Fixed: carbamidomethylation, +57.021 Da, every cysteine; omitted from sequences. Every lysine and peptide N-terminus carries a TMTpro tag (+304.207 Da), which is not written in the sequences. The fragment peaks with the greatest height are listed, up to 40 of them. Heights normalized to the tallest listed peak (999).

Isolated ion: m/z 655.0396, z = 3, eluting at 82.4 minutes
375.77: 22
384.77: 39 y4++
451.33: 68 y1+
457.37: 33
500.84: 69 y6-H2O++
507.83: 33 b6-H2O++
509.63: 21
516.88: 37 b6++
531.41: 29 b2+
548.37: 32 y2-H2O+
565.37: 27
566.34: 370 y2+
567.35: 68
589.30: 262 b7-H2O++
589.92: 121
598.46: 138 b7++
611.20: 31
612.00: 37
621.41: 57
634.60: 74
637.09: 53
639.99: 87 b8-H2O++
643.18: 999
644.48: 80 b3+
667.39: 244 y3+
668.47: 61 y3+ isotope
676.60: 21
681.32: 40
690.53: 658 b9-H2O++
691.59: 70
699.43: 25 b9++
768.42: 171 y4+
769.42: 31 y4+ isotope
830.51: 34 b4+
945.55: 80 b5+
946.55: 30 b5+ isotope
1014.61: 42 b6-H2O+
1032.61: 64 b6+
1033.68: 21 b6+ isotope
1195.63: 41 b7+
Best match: LIIWDSYTTN[+0.9840]K [almost certain]
Mods: deamidation on N10
Precursor mass error: +0.5 ppm
Neutral mass: 1962.097 Da
Order not shown by the fragments: L1-I2

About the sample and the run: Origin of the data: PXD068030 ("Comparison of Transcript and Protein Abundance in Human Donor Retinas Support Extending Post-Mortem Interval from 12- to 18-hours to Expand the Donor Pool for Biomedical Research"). The sample was obtained from Homo sapiens. Sample conditions: material: retina (macular punch inferior to fovea); mixed in multiplex: post-mortem interval 12 h and 18 h, 7 donors; fraction: high pH fraction 32% acetonitrile. Enzyme used for proteolysis: trypsin. The peptide ions were fragmented by CID; the mass spectrometer was Orbitrap Eclipse. MS2 resolution: low (0.5 m/z tolerance).